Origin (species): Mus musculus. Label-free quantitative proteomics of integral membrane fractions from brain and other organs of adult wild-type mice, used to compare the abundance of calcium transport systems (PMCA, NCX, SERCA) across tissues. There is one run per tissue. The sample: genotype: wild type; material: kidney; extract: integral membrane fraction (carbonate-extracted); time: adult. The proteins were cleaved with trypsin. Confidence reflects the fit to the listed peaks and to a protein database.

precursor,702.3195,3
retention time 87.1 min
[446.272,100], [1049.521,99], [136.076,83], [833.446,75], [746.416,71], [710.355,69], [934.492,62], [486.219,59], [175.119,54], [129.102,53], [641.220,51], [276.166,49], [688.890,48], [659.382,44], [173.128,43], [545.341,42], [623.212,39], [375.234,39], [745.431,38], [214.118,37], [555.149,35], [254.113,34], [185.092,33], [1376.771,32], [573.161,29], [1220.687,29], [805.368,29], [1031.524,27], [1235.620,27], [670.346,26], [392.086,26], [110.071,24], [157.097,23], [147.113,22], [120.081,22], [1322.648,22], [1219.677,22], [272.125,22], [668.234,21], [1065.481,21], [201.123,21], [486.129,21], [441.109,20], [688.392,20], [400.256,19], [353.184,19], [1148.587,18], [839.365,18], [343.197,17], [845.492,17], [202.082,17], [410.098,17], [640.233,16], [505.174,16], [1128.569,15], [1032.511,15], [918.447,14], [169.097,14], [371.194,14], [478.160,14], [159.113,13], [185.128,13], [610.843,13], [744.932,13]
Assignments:
- 175.119: y1 +R
- 375.234: y3 +SI
- 446.272: y4 +A
- 545.341: y5 +V
- 659.382: y6 +N
- 746.416: y7 +S
- 833.446: y8 +S
- 934.492: y9 +T
- 1049.521: y10 +D
- 1148.587: y11 +V
- 1235.620: y12 +S
- 1322.648: y13 +S
- 710.355: y14^2 +P
- 486.129: b4
- 573.161: b5 +S
- 555.149: b5-H2O
- 668.234: b6-H2O
- 157.097: PS-CO internal
- 173.128: SI-CO internal
- 185.092: PS internal
- 201.123: SI internal
- 202.082: NS internal
- 214.118: NV internal
- 254.113: PSS-H2O internal
- 272.125: PSS internal
- 371.194: PSSV internal
- 410.098: C(+47.98)GNS internal
- 486.219: PSSVD internal
- 136.076: immonium Y
Proposed sequence: YC(+47.98)GNSIPSSVDTSSNVASIR, 0.85; or other, 0.15
Formula: C84H137N25O36S; Matched intensity: 59%; Cleavages seen: 15 of 19; Species: Mus musculus; Measured neutral mass: 2103.937 Da